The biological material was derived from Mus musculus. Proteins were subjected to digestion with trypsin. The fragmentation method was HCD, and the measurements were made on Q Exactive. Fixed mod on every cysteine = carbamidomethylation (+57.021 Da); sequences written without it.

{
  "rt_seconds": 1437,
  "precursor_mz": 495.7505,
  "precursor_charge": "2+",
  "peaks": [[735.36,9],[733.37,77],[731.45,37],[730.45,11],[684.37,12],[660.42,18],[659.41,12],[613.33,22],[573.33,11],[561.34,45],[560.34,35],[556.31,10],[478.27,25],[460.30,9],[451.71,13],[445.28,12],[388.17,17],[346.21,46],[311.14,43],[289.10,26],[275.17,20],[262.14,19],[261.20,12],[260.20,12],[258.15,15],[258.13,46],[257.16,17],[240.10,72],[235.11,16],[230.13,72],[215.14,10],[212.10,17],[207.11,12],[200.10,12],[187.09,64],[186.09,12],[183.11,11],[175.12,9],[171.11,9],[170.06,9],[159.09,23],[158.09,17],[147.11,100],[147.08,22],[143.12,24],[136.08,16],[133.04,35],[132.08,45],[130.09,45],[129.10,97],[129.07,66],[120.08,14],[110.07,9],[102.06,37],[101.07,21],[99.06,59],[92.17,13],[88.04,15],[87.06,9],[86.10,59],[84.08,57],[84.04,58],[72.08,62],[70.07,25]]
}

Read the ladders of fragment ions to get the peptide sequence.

The 2+ precursor ion, m/z 495.7505, has neutral mass 989.486 Da.

y series (read from the C-terminus; start 19.018, water plus a proton):
y1 147.11: +128.09 = K
y2 275.17: +128.06 = Q
y3 346.21: +71.04 = A
y4 445.28: +99.07 = V
y5 573.33: +128.05 = Q
y6 733.37: +160.04 = C(+57.02)
From the last y ion to the whole peptide (MH+): 257.12 = a gap consistent with A + W, or E + K

Partial sequence: {257.12}CQVAQK.

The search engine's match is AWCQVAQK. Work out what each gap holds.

Gap 257.12 -> AW (257.116)
The whole peptide comes to 989.475 Da, against 989.486 measured.

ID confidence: near certain
Peak assignments:
72.08	Imm-V
84.04	Imm-Q-NH3
84.08	Imm-K-NH3
101.07	Imm-Q
129.10	y1-H2O
130.09	y1-NH3
133.04	Imm-C(cam)
147.11	y1
159.09	Imm-W
230.13	a2
257.16	y2-H2O
258.13	b2
258.15	y2-NH3
275.17	y2
346.21	y3
388.17	int CQV
445.28	y4
451.71	y7-NH3++
556.31	y5-NH3
573.33	y5
733.37	y6